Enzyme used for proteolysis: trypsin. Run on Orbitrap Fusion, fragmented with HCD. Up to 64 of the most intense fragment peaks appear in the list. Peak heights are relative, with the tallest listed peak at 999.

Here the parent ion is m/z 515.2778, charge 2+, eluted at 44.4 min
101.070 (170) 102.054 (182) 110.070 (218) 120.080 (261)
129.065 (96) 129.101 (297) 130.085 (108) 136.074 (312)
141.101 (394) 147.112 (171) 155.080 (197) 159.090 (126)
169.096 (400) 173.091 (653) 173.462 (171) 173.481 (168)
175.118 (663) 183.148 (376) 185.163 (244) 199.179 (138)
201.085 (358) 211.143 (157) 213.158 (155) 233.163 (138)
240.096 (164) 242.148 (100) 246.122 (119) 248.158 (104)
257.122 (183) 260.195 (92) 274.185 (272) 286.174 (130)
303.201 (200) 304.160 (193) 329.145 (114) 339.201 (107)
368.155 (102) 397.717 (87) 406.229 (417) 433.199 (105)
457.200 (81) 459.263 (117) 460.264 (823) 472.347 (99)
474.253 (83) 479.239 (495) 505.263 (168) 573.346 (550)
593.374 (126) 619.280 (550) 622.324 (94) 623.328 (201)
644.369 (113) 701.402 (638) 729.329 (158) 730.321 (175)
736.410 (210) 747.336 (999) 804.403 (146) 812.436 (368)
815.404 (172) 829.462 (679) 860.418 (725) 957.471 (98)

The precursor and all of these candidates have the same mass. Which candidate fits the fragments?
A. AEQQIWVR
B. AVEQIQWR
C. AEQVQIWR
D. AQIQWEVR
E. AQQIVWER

Candidate A. Count the b and y ions that match: 9 for A, 1 for B, 5 for C, 2 for D and 2 for E.

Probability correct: 99%
Annotation:
mz,ion
101.070,Q immonium
102.054,E immonium
159.090,W immonium
173.091,a2
175.118,y1
201.085,b2
274.185,y2
329.145,b3
457.200,b4
460.264,y3
573.346,y4
701.402,y5
812.436,y6-NH3
829.462,y6